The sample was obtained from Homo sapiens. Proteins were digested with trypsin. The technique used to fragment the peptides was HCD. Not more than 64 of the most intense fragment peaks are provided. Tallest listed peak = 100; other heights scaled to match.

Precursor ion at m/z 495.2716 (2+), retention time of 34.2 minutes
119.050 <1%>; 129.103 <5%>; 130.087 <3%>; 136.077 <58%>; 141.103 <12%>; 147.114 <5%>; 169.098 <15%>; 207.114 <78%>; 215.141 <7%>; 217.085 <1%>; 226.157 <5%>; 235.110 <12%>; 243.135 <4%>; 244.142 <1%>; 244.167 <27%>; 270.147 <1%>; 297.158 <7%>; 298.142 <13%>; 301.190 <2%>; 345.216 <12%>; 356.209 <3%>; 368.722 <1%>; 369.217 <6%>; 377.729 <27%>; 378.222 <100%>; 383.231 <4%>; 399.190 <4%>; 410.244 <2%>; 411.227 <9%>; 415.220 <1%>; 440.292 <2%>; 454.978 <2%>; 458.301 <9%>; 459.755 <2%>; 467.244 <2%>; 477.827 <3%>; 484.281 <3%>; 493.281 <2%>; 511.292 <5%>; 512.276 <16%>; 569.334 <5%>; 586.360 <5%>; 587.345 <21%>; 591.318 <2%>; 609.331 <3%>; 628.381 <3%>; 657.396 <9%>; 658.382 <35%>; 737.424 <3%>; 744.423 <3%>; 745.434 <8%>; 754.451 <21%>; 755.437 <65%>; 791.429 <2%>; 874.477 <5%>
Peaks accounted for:
| m/z | ion |
|---|---|
| 147.11 | y1 |
| 244.17 | y2 |
| 345.22 | y3 |
| 458.30 | y4 |
| 587.35 | y5 |
| 658.38 | y6 |
| 755.44 | y7 |
| 378.22 | y7^2+ |
| 459.76 | y8^2+ |
| 235.11 | b2 |
| 129.10 | y1-18 |
| 130.09 | y1-17 |
| 226.16 | y2-18 |
| 440.29 | y4-18 |
| 569.33 | y5-18 |
| 737.42 | y7-18 |
| 369.22 | y7-18^2+ |
| 207.11 | a2 |
| 141.10 | int. PA-28 |
| 169.10 | int. PA |
| 215.14 | int. IT |
| 243.14 | int. Q(+0.98)I |
| 298.14 | int. PAQ(+0.98) |
| 411.23 | int. PAQ(+0.98)I |
| 415.22 | int. AQ(+0.98)IT |
| 512.28 | int. PAQ(+0.98)IT |
| 609.33 | int. PAQ(+0.98)ITP |
| 136.08 | imm. Y |
Proposed peptides: {"AYPAQ(+0.98)ITPK": "very strong"}
PTMs: deamidation on Q5 | Chemical formula: C46H72N10O14 | Bonds covered: 8 of 8 | Source protein: tRNA-dihydrouridine(20) synthase [NAD(P)+]-like (DUS2, Q9NX74) | Position in protein: 363-371 | Order not fixed by the main ion series: none